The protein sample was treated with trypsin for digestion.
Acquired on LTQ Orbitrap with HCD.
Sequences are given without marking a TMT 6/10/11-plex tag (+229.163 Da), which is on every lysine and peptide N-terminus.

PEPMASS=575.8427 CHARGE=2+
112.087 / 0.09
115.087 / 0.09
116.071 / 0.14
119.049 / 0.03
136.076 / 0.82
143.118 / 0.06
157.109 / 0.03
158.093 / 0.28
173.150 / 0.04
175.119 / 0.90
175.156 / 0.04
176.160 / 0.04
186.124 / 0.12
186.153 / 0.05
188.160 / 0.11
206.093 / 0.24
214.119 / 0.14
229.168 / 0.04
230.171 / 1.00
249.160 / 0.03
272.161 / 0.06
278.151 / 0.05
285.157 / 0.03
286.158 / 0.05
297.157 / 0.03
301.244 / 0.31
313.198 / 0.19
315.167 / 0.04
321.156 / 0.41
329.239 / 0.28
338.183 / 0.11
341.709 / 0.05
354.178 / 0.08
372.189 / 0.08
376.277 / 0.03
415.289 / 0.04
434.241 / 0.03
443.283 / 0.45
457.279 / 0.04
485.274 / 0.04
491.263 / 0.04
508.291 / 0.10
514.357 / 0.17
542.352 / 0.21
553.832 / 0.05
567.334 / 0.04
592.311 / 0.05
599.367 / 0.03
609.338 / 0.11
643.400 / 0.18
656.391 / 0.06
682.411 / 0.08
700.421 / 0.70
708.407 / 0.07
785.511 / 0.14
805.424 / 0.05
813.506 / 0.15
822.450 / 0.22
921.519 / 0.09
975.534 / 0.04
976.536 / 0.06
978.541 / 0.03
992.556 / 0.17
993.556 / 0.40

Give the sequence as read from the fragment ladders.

Precursor (2+) at m/z 575.8427: neutral mass 1149.671 Da.

y ladder (C-terminus first), start = water + proton (19.018):
y1 175.119: +156.101 = R
y2 338.183: +163.064 = Y
y4 508.291: +170.108 = a gap, perhaps A + V, or G + L/I
y5 609.338: +101.047 = T
y6 708.407: +99.069 = V
y7 822.450: +114.043 = N
From the last y ion to the intact peptide (MH+): 328.23 = V with the terminal +229.16

b series, N-terminal end first, starting from the mass of a proton (1.007):
b1 329.239: +328.232 = V with the terminal +229.16
b2 443.283: +114.044 = N
b3 542.352: +99.069 = V
b4 643.400: +101.048 = T
b5 700.421: +57.021 = G
b6 813.506: +113.085 = L/I
Whole peptide (MH+, less water) minus the last b ion: 319.16 = a gap, perhaps R + Y

Sequence matched: VNVTGIYR (theoretical mass 1149.671 Da). The masses do not tell L from I, so that choice is not read from the ladders.

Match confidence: firm
Marked peaks:
immonium R-17 112.09
immonium Y 136.08
y1-18 157.11
y1-17 158.09
y1 175.12
NV-28 internal 186.12
NV internal 214.12
tag ion 230.17
TGI internal 272.16
NVT-18 internal 297.16
a1 301.24
NVT internal 315.17
y2-17 321.16
b1 329.24
y2 338.18
NVTG internal 372.19
a2 415.29
y3-17 434.24
b2 443.28
y4-17 491.26
y4 508.29
a3 514.36
b3 542.35
prec-17^2 567.33
y5-17 592.31
y5 609.34
b4 643.40
b5-18 682.41
b5 700.42
y6 708.41
a6 785.51
y7-17 805.42
b6 813.51
y7 822.45